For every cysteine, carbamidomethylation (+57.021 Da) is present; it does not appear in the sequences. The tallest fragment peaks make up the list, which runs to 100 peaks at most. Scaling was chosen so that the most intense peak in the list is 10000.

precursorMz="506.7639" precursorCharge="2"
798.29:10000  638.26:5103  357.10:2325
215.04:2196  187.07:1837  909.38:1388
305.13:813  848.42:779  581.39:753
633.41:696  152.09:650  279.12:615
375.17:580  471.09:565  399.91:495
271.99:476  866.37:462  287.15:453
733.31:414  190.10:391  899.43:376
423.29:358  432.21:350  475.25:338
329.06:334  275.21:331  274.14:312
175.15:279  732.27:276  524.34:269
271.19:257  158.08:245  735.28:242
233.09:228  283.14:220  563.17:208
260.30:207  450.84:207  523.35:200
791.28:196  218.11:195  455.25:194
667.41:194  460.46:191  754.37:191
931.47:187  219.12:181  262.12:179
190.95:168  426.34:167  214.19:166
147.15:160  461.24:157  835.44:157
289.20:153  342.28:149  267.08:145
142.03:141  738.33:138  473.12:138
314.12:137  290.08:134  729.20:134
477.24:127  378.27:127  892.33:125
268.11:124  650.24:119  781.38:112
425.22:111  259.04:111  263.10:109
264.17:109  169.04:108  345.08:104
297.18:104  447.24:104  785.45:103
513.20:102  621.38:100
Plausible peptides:
* LTCGGTYLK | near certain
Modified residues: only the fixed ones
Molecular formula: C44H73N11O14S
Calculated monoisotopic mass: 1011.5059 Da
Precursor error: +7.2 ppm
Share of listed intensity explained: 61%
Neutral mass: 1011.513 Da
What each peak is: y7 798.29; y6 638.26; b3-H2O 357.10; b2 215.04; a2 187.07; b8-H2O 848.42; y5 581.39; b3 375.17; b8 866.37; y8 899.43; y3 423.29; b4 432.21; y4 524.34; b7-H2O 735.28; y2 260.30

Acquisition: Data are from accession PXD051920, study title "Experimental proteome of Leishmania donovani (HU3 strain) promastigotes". Organism of origin: Leishmania donovani. Sample details: strain: HU3; material: promastigote cells; time: mid-logarithmic growth phase; medium: RPMI with 10% fetal bovine serum and hemin. The proteins underwent trypsin digestion. The mass spectrometer used for acquisition was LTQ Orbitrap Velos. Fragments were measured at unit resolution, so match them within 0.5 m/z.